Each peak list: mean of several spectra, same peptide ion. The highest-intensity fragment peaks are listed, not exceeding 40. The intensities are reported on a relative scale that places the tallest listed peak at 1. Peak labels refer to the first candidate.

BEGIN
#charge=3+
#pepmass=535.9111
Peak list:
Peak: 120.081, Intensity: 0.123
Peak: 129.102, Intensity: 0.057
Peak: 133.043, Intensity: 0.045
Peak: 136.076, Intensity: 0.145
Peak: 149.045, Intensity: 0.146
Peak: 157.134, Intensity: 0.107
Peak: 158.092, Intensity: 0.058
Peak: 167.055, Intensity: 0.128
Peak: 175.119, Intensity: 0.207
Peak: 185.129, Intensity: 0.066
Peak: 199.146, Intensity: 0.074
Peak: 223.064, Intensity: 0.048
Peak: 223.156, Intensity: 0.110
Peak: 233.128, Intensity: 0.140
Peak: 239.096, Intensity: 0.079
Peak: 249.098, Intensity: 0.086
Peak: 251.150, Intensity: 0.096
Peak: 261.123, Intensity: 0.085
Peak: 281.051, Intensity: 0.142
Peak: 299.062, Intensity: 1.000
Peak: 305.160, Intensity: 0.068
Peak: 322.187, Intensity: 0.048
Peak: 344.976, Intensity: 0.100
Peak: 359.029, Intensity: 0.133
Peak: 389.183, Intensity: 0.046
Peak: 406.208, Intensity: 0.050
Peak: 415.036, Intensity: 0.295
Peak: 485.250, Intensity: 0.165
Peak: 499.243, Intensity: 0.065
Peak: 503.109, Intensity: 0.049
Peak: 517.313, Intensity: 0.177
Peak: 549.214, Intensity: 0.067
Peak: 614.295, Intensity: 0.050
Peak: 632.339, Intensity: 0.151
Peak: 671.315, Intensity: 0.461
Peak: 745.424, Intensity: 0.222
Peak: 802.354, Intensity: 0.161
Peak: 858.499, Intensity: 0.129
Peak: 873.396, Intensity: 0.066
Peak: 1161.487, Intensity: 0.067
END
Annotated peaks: 175.119 (y1), 322.187 (y2), 485.250 (y3), 614.295 (y4), 671.315 (y5), 802.354 (y6), 873.396 (y7), 1161.487 (y10), 185.129 (b2), 158.092 (y1-NH3), 305.160 (y2-NH3), 157.134 (a2), 389.183 (internal-PYAG), 549.214 (internal-PYAGC(cam)), 120.081 (Imm-F), 133.043 (Imm-C(cam)), 136.076 (Imm-Y)
Candidate: LAPYAGC(cam)AMGEYFR, 99%
Mods: carbamidomethylation on C7; Molecular formula: C72H104N18O20S2; Backbone bonds with an ion: 9 of 13; Protein match: ATP synthase subunit alpha (atpA, P0ABB0); Protein positions: 237-250; Taxon: Escherichia coli; Order taken from the database: L1-A2, P3-Y4, A5-C7

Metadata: Sample species: Escherichia coli. The data were collected using HCD fragmentation.